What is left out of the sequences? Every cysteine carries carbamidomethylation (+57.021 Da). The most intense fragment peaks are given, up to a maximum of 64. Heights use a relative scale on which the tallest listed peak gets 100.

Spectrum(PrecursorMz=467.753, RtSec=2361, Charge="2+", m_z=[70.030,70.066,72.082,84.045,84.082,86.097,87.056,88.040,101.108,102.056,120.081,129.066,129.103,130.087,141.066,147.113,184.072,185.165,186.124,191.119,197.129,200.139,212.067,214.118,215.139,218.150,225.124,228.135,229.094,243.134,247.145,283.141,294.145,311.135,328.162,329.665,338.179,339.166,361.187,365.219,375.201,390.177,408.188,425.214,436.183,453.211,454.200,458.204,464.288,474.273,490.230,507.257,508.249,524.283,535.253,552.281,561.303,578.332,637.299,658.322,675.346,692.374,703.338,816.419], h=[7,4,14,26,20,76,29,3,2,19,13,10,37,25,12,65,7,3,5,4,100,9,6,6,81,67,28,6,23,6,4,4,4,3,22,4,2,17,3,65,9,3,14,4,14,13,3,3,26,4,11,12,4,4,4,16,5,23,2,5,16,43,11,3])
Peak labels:
mz,ion
147.11,y1 +K
218.15,y2 +A
365.22,y3 +F
464.29,y4 +V
578.33,y5 +N
692.37,y6 +N
243.13,b2 +EL
129.10,y1-H2O
130.09,y1-NH3
200.14,y2-H2O
561.30,y5-NH3
675.35,y6-NH3
338.18,y6-NH3^2+
225.12,b2-H2O
339.17,b3-H2O
453.21,b4-H2O
552.28,b5-H2O
102.06,a1
215.14,a2
186.12,internal NV-CO
214.12,internal NV
228.14,internal LN
229.09,internal NN
247.15,internal VF
328.16,internal NNV
361.19,internal NVF
72.08,immonium V
84.05,immonium E-H2O
84.08,immonium K-NH3
86.10,immonium L/I
87.06,immonium N
101.11,immonium K
120.08,immonium F
First choice: ELNNVFAK
Probability correct: 99%
Next best: none in contention
Modifications: none; Backbone bonds with an ion: 6 of 7; Observed mass: 933.491 Da; Order not shown by the fragments: E1-L2

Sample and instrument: The biological source of the sample is Paracoccus denitrificans PD1222. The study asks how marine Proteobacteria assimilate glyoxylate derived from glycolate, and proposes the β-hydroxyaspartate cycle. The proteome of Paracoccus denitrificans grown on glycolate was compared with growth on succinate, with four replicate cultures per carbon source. Recorded for this sample: strain: PD1222; material: cells; time: mid-exponential phase; extract: SDS lysate, tryptic peptides (SP3). Enzymatic digestion was performed using trypsin. Instrument for these spectra: Q Exactive.